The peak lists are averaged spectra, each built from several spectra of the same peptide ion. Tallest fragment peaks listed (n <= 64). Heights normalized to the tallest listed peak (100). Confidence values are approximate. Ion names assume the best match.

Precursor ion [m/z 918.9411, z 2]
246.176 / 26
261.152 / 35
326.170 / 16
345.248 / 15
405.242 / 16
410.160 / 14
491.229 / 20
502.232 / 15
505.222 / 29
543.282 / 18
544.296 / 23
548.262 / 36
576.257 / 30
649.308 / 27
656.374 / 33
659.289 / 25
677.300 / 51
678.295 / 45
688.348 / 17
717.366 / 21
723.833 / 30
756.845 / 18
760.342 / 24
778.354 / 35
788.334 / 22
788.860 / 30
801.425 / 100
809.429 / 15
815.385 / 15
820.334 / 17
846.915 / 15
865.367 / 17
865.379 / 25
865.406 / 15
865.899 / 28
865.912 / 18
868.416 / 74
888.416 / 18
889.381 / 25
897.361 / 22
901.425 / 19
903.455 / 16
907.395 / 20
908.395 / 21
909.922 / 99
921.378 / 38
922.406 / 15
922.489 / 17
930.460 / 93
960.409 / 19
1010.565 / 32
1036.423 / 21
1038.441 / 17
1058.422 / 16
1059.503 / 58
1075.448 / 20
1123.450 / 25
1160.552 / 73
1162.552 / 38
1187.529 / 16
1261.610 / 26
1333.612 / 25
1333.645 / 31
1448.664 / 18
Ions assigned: y(2) (246.176), y(3) (345.248), y(7) (801.425), y(8) (930.460), y(9) (1059.503), y(10) (1160.552), y(11) (1261.610), y(14)++ (788.860), b(2) (261.152), b(4) (505.222), b(5) (576.257), b(6) (677.300), b(7) (778.354), b(8) (907.395), b(9) (1036.423), b(6)-H2O (659.289), b(7)-H2O (760.342), b(8)-H2O (889.381), a(5) (548.262), a(6) (649.308), precursor-H2O++ (909.922), b(6) isotope (678.295), b(8) isotope (908.395)
Proposed peptide: FLEDATTEEPTEEVVK
Match confidence: 0.99
Modified residues: none
Monoisotopic mass: 1835.8677 Da
Bond coverage: 9 of 15

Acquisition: Organism: Zea mays. MS2 fragmentation method: CID.